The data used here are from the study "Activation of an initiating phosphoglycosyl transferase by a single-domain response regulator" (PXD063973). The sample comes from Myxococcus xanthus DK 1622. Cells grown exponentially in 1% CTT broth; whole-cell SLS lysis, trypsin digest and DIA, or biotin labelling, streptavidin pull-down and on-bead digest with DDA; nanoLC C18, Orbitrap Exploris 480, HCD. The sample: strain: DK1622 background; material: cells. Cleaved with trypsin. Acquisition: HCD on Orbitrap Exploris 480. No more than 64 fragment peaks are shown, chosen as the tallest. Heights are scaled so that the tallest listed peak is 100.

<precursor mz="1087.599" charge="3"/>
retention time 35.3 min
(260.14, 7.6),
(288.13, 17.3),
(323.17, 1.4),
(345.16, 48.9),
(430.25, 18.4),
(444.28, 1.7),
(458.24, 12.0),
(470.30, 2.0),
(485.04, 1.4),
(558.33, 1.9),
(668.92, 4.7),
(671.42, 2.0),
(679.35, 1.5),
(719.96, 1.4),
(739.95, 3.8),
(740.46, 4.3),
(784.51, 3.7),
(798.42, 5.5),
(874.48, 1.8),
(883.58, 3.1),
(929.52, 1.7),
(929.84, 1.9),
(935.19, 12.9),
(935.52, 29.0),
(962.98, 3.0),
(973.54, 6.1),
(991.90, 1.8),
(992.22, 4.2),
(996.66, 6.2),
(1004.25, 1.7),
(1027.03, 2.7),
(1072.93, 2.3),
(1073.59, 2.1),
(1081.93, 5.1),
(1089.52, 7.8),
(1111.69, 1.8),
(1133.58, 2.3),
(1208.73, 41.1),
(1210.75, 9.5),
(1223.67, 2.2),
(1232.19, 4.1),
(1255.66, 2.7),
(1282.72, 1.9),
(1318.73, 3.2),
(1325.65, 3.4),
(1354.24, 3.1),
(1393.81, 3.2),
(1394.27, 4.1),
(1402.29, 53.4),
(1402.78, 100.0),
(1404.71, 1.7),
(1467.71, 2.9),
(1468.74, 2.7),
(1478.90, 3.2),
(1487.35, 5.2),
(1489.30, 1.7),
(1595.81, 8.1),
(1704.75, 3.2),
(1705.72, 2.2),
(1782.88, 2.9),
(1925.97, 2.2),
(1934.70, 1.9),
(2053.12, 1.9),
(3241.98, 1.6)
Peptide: TWGIPAATPYRPENLDAAKPDLVIIGNVIR 90%
PTMs: none; Molecular formula: C149H238N40O42; Cleavages seen: 14 of 29; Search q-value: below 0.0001; Neutral mass: 3259.775 Da; Order not fixed by the main ion series: T1-W2, P5-A7, P9-D16, G26-R30
Peak identities: 558.33 y5; 671.42 y6; 784.51 y7; 883.58 y8; 996.66 y9; 1111.69 y10; 1208.73 y11; 668.92 y12²⁺; 1478.90 y14; 739.95 y14²⁺; 1232.19 y22²⁺; 1282.72 y23²⁺; 1402.29 y26²⁺; 1487.35 y28²⁺; 991.90 y28³⁺; 288.13 b2; 345.16 b3; 458.24 b4; 798.42 b8; 1782.88 b16; 962.98 b18²⁺; 1027.03 b19²⁺; 1223.67 y22-NH3²⁺; 679.35 b7-H2O; 260.14 a2; 430.25 a4; 1081.93 precursor-NH3³⁺; 740.46 y14²⁺+i; 1402.78 y26²⁺+i